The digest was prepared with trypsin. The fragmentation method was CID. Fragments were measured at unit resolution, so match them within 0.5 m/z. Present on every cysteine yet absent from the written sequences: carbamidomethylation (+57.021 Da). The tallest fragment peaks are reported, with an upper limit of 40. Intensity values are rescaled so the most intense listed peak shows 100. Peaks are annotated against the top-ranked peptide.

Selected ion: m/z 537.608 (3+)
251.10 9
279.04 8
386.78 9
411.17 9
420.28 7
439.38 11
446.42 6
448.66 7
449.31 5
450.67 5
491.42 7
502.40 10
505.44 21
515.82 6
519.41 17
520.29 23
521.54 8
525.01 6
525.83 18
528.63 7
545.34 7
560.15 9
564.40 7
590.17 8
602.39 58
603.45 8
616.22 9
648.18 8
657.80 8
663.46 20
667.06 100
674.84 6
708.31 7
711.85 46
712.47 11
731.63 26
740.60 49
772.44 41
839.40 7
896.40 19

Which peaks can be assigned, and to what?
446.42: y4, 545.34: y5, 602.39: y6, 772.44: y8, 386.78: y8(2+), 450.67: y9(2+), 663.46: y12(2+), 711.85: y13(2+), 449.31: b4, 564.40: b5, 839.40: b7, 420.28: b7(2+), 896.40: b8, 448.66: b8(2+), 505.44: b9(2+), 411.17: b7-H2O(2+), 603.45: y6 M+1

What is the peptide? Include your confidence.
TSPYDFQGLGVEGLK (confidence 99%)

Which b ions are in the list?
b4, b5, b7, b8 and b9.

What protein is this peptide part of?
DAHP synthetase-chorismate mutase (NWMN_1630, A0A0H3K927), residues 158 to 172.

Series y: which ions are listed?
y4, y5, y6, y8, y9, y12 and y13.

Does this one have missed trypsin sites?
No, none.